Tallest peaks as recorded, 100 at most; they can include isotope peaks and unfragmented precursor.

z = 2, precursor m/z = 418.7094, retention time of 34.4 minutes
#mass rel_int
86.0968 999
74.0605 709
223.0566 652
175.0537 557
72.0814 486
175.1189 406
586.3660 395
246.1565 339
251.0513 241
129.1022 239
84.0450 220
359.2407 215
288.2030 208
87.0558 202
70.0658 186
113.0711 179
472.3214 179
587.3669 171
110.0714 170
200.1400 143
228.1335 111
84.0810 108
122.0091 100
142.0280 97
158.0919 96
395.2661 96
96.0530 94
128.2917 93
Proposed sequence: TC[+45.9877]NLLAR - 99%
Elemental formula: C33H61N11O10S2 | Theoretical neutral mass: 835.4044 Da | Error: -0.2 ppm | Explained intensity: 63% | Bond coverage: 5 of 6 | Measured neutral mass: 835.404 Da
Annotation:
  86.0968 immonium L/I
  74.0605 a1
  223.0566 a2
  175.1189 y1
  586.3660 y5
  246.1565 y2
  251.0513 b2
  359.2407 y3
  87.0558 immonium N
  472.3214 y4
  587.3669 y5 isotope
  200.1400 internal NL-CO
  228.1335 internal NL
  158.0919 y1-NH3

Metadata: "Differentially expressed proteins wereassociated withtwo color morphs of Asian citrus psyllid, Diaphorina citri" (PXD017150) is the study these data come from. Sample source (organism): Diaphorina citri. Digestion protease: trypsin. The measurements were made on Q Exactive.